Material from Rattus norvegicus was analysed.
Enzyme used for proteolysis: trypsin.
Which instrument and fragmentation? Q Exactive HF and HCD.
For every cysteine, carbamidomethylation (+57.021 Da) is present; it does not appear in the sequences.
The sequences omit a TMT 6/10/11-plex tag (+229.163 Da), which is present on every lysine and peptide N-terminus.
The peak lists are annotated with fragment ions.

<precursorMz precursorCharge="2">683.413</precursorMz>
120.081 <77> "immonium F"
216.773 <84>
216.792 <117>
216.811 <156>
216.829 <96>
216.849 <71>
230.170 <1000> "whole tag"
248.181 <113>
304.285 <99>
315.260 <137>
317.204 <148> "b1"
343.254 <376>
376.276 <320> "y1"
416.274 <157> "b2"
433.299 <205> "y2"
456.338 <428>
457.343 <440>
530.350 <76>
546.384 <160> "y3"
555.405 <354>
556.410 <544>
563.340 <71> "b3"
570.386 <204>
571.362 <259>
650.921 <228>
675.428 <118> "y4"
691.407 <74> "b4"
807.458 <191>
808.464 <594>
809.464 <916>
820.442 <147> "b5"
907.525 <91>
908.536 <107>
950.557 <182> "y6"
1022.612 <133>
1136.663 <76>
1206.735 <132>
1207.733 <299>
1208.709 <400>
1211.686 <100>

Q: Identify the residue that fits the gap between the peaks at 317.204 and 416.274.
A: Here the gap is 99.070, a match for valine (V) with its residue mass of 99.068.

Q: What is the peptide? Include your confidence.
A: SVFQELGK (99%)

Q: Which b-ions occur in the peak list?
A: b1, b2, b3, b4 and b5.